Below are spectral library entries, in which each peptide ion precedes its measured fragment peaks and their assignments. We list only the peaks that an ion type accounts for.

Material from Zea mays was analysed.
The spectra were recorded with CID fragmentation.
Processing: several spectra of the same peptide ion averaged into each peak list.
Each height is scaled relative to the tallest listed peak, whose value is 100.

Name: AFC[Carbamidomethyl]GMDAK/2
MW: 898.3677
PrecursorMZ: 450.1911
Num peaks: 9
191.114 4 a2
218.147 7 y2
333.171 10 y3
464.115 31 internal C[Carbamidomethyl]GMD
464.202 7 y4
521.228 35 y5
664.240 9 y6-NH3
681.259 100 y6
828.326 20 y7
Posterior probability: 0.99